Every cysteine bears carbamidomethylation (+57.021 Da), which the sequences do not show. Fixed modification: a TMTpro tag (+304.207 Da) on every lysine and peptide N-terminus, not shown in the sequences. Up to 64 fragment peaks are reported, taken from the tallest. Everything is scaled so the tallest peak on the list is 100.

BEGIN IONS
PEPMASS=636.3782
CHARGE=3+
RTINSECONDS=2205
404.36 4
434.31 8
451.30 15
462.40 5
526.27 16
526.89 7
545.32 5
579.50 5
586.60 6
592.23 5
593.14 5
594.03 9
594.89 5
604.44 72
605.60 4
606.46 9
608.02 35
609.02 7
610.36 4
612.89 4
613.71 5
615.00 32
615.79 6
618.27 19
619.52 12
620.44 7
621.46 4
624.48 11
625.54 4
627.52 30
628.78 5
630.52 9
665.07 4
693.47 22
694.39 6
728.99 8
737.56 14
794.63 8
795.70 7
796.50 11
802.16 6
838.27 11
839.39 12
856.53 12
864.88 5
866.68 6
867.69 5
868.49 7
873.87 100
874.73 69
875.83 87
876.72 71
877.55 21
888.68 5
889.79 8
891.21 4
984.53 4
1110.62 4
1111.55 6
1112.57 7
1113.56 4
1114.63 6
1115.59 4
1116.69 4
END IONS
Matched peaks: 451.30 y1 +K | 579.50 y3 +GA | 856.53 y6 +YGG | 984.53 y8 +GA | 737.56 y10^2+ +KG | 866.68 b2 +EK | 526.27 b5^2+ +GGA | 608.02 b6^2+ +Y | 665.07 b8^2+ +GG | 627.52 b7-H2O^2+ | 693.47 y5 or b9^2+ | 630.52 precursor-H2O^3+
Best match: EKGGAYGGGAK
Match probability: 0.98
Modified residues: only the fixed ones
Molecular formula: C66[13C]21H142N16[15N]6O24
Calculated monoisotopic mass: 1906.1094 Da
Share of listed intensity explained: 19%
Cleavages seen: 7 of 10
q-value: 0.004
Protein: Presequence protease, mitochondrial (Pitrm1, A0A0G2K6D5)
Residues: 899-909
Species: Rattus norvegicus
Neutral mass: 1906.113 Da
Order taken from the database: G4-A5, G9-A10

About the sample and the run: Source species: Rattus norvegicus. Sample conditions: material: neurointermediate lobe of pituitary; strain: Sprague Dawley; fraction: 12. Proteolytic enzyme: trypsin. Tandem mass spectra were obtained on Orbitrap Fusion Lumos by means of CID fragmentation. The fragment scans are low resolution (about ±0.5 m/z).